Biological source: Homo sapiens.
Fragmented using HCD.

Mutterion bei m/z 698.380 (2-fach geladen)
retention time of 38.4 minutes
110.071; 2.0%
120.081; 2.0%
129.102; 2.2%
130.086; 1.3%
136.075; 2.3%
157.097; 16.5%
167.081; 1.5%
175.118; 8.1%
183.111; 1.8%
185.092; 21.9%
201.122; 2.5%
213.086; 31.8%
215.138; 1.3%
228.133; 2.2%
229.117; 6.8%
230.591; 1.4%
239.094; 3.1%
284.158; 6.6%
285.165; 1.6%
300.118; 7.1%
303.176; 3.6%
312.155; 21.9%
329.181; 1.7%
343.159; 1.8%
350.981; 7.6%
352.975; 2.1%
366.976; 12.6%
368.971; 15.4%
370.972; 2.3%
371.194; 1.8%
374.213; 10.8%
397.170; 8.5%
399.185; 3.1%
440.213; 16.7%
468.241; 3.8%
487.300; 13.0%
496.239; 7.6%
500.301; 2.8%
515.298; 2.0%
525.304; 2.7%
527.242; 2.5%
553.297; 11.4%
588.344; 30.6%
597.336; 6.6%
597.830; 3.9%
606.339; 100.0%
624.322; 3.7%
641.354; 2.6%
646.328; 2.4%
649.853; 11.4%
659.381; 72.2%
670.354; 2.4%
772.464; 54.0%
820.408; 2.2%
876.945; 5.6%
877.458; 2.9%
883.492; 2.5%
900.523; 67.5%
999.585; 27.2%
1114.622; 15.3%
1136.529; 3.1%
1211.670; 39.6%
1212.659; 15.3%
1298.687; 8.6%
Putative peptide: PSPDVQLATLAQR, almost certain, 99%
Explained intensity: 83%; Cleavages seen: 12 of 12; Protein's organism: Homo sapiens
Peak assignments: 175.12 (y1); 303.18 (y2); 374.21 (y3); 487.30 (y4); 588.34 (y5); 659.38 (y6); 772.46 (y7); 900.52 (y8); 999.59 (y9); 500.30 (y9^2); 1114.62 (y10); 1211.67 (y11); 606.34 (y11^2); 649.85 (y12^2); 185.09 (b2); 397.17 (b4); 496.24 (b5); 285.17 (y2-H2O); 883.49 (y8-NH3); 597.34 (y11-H2O^2); 597.83 (y11-NH3^2); 167.08 (b2-H2O); 157.10 (a2); 468.24 (a5); 213.09 (int(PD)); 215.14 (int(TL)); 228.13 (int(VQ)); 300.12 (int(SPD)); 312.16 (int(PDV)); 343.16 (int(DVQ)); 399.19 (int(SPDV)); 440.21 (int(PDVQ)); 553.30 (int(PDVQL))